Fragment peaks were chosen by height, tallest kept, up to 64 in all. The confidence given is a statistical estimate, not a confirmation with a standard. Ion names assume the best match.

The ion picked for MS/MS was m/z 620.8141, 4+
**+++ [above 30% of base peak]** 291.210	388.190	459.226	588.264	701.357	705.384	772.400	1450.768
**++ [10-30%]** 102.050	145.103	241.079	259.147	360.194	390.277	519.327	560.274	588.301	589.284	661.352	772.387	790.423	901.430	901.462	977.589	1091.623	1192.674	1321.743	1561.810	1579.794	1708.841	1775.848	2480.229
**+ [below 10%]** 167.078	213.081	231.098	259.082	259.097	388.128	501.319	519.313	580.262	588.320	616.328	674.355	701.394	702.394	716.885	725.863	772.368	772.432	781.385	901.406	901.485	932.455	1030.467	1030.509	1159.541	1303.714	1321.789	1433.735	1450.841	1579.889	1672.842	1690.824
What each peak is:
291.210  y1+
390.277  y2+
519.327  y3+
705.384  y5+
977.589  y6+
1091.623  y7+
1192.674  y8+
1321.743  y9+
661.352  y9++
1450.768  y10+
1579.794  y11+
1708.841  y12+
259.147  b1+
388.190  b2+
459.226  b3+
588.264  b4+
701.357  b5+
772.400  b6+
901.430  b7+
1030.467  b8+
1159.541  b9+
1775.848  b13+
501.319  y3-H2O+
588.320  y8-NH3++
1303.714  y9-H2O+
1433.735  y10-NH3+
716.885  y10-H2O++
1561.810  y11-H2O+
781.385  y11-H2O++
1690.824  y12-H2O+
360.194  a2+
560.274  a4+
2480.229  prec+
231.098  ET internal
Top hit: [iTRAQ4plex]-NEAELAEEEETNK[iTRAQ4plex]GEEVK[iTRAQ4plex]
P(correct): 0.99
Formula: C95[13C]9H170N25[15N]3O41
Monoisotopic mass: 2479.2291 Da
Matched intensity: 74%
Cleavages seen: 16 of 17
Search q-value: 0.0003
Precursor neutral mass: 2479.227 Da

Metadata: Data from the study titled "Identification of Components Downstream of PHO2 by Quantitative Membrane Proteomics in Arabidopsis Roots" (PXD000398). The biological source of the sample is Arabidopsis thaliana. The sample: material: root; fraction: SCX fraction 48. Proteins were subjected to digestion with trypsin. Run on TripleTOF 5600.